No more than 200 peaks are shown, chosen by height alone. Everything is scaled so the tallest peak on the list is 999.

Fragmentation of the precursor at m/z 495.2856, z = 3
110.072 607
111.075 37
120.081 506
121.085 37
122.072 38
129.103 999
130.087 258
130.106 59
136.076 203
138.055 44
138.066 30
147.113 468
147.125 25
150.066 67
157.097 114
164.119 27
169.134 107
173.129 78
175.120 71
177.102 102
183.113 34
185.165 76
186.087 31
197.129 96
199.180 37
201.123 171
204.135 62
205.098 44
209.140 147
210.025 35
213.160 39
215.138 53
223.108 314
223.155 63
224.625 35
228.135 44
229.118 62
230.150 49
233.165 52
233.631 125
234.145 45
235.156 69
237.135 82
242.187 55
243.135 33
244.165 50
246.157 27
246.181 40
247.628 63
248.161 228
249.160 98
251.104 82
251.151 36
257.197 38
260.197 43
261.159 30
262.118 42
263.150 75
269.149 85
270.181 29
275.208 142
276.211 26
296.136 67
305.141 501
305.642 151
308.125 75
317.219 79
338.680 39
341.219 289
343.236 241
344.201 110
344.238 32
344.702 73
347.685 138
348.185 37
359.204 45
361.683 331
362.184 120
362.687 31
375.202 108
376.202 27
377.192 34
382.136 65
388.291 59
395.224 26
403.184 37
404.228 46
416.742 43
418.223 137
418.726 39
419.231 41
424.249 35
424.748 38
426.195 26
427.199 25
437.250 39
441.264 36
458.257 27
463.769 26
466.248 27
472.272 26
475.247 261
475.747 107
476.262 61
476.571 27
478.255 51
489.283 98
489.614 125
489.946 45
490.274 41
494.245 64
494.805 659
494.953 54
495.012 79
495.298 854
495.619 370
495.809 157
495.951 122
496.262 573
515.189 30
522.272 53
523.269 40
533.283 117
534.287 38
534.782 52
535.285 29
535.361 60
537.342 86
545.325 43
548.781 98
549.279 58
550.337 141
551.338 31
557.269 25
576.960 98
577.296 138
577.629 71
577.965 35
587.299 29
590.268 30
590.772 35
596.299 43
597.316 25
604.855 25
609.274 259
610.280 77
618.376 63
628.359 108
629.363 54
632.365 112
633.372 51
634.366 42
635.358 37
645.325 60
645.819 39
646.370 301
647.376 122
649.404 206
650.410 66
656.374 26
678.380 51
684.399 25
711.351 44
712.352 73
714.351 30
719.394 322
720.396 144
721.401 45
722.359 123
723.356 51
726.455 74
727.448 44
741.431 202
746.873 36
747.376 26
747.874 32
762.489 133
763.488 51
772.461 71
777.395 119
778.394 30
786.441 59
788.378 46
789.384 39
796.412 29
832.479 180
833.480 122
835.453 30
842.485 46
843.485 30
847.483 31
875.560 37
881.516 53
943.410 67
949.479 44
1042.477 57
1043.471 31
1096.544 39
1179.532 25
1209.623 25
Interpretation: ERAHDLLNFIKK (0.98)
Mods: none | Theoretical neutral mass: 1482.8307 Da | Precursor error: +2.9 ppm | Explained intensity: 34% | Backbone bonds with an ion: 8 of 11 | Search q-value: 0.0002 | Protein match: 5'-3' exoribonuclease 1 (XRN1, P22147) | Residues: 1282-1293 | Organism: Saccharomyces cerevisiae | Precursor neutral mass: 1482.835 Da | Residues whose order the peaks leave open: E1-H4
Matched peaks:
  110.072 imm H
  111.075 imm H M+1
  120.081 imm F
  121.085 imm F M+1
  129.103 y(1)-H2O
  130.087 y(1)-NH3
  130.106 y(1)-H2O M+1
  147.113 y(1)
  247.628 b(4)++
  257.197 y(2)-H2O
  275.208 y(2)
  276.211 y(2) M+1
  296.136 b(5)-H2O++
  305.141 b(5)++
  305.642 b(5)++ M+1
  361.683 b(6)++
  362.184 b(6)++ M+1
  362.687 b(6)++ M+2
  375.202 int(LNF)
  376.202 int(LNF) M+1
  388.291 y(3)
  418.223 b(7)++
  418.726 b(7)++ M+1
  419.231 b(7)++ M+2
  475.247 b(8)++
  475.747 b(8)++ M+1
  489.283 precursor-H2O+++
  489.614 precursor-NH3+++
  489.946 precursor-NH3+++ M+1
  535.361 y(4)
  548.781 b(9)++
  549.279 b(9)++ M+1
  609.274 b(5)
  610.280 b(5) M+1
  649.404 y(5)
  650.410 y(5) M+1
  722.359 b(6)
  723.356 b(6) M+1
  762.489 y(6)
  763.488 y(6) M+1
  949.479 b(8)
Likely co-fragmented peptide: SYGFPVPPK (2+), giving y(2) 244.165, b(2) 251.104, b(3) 308.125, y(3) 341.219, y(5) 537.342, y(7) 741.431

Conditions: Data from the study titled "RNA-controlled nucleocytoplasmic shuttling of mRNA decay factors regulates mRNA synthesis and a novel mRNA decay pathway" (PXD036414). Taxonomy: Saccharomyces cerevisiae. FLAG-tagged Xrn1 interactome affinity purified from yeast, separated by SDS-PAGE, in-gel trypsin digestion, LC-MS/MS on Q Exactive. Experimental condition: treatment: anti-FLAG pull-down (bait Xrn1-FLAG); extract: SDS-PAGE in-gel tryptic digest. The proteins had been digested by trypsin. MS instrument: Q Exactive | fragmentation: HCD.